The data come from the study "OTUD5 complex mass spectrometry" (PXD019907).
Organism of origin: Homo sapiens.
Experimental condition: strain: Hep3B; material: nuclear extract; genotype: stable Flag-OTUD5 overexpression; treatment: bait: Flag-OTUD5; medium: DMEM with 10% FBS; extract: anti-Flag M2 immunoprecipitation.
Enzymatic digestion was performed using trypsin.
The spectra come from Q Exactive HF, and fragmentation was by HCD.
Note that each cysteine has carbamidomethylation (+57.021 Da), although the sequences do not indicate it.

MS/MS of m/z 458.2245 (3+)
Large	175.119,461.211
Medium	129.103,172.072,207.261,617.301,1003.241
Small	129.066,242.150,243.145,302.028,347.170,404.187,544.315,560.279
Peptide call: GGGVGVGGGGTGVGGGDR
ID confidence: 90%
Modified residues: none; Mass error: +1.9 ppm; Intensity explained: 65%; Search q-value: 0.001; Protein: OTU domain-containing protein 5 (OTUD5, Q96G74); Protein's organism: Homo sapiens; Precursor neutral mass: 1371.652 Da
Peak annotations:
m/z 172.072: b3
m/z 175.119: y1
m/z 347.170: y3
m/z 404.187: y4
m/z 461.211: y5
m/z 560.279: y6
m/z 617.301: y7